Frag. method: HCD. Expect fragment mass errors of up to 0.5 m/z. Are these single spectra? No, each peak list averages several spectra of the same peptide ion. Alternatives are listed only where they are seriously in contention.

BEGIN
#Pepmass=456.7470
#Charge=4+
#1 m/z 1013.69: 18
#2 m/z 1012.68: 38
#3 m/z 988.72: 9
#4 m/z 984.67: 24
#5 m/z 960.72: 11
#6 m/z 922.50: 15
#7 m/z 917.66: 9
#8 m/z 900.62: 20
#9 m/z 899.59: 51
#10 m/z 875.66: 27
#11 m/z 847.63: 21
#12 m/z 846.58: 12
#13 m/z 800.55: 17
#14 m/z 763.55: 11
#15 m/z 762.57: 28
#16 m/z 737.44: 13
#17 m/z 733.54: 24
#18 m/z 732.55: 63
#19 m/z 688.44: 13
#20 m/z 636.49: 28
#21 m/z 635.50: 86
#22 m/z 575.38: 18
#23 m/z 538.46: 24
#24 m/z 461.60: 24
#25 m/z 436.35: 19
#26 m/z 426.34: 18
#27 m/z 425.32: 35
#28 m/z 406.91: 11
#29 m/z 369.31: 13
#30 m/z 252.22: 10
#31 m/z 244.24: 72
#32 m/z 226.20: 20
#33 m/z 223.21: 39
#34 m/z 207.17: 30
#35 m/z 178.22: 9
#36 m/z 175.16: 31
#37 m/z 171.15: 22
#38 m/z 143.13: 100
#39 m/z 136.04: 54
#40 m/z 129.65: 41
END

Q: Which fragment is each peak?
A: 175.16: y1 | 425.32: y3 | 538.46: y4 | 635.50: y5 | 732.55: y6 | 846.58: y7 | 917.66: y8 | 436.35: y11(3+) | 171.15: b2 | 143.13: a2 | 136.04: imm Y | 636.49: y5 13C | 733.54: y6 13C

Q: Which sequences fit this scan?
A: GLAYLHDHANPPIIHR
Match confidence: very high

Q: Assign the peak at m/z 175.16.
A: m/z 175.16 corresponds to y1, i.e. the last residue (R), charge 1+.

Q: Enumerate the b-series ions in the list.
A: b2.

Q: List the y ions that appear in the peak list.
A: y1, y3, y4, y5, y6, y7, y8 and y11.

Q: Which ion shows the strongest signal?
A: For m/z 143.13, the assignment is a2: the first 2 residues (GL), charge 1+, minus CO.